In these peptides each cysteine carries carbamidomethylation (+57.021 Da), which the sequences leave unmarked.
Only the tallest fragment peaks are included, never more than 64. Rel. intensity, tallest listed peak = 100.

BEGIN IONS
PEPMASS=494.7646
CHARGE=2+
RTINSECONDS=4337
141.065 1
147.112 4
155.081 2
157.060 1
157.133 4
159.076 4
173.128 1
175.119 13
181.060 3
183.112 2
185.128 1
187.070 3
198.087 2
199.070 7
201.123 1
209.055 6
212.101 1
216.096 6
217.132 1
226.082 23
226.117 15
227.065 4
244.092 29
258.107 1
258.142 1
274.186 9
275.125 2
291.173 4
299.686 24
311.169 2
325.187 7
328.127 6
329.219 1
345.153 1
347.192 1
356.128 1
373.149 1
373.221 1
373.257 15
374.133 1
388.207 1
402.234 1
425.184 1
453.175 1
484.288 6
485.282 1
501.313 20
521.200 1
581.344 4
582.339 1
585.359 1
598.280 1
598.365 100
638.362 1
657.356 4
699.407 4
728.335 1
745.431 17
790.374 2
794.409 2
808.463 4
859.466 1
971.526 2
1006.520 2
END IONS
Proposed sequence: ENFPQVVR
Certainty: almost certain, 99%
Formula: C44H69N13O13
Precursor error: +0.9 ppm
Bond coverage: 6 of 7
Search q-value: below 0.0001
Neutral mass: 987.515 Da
Order not shown by the fragments: E1-N2
Peaks accounted for: 175.119 [y1+ +R], 274.186 [y2+ +V], 373.257 [y3+ +V], 501.313 [y4+ +Q], 598.365 [y5+ +P], 299.686 [y5++], 745.431 [y6+ +F], 373.221 [y6++], 244.092 [b2+ +EN], 484.288 [y4-NH3+], 581.344 [y5-NH3+], 291.173 [y5-NH3++], 226.082 [b2-H2O+], 227.065 [b2-NH3+], 373.149 [b3-H2O+], 374.133 [b3-NH3+], 216.096 [a2+], 226.117 [int PQ], 325.187 [int PQV]
Likely also present: DQNYPGAIAIHHPNVAEK, charge 4, m/z 494.25; its peaks: 147.112 [y1+], 347.192 [y3+], 521.200 [b4+], 657.356 [y6+], 794.409 [y7+]

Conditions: The sample: organism: Bdellovibrio bacteriovorus; material: cells; extract: whole cell extract; method: Q Exactive, HCD, 120 min gradient. The proteins underwent trypsin digestion. Tandem mass spectra were obtained by HCD.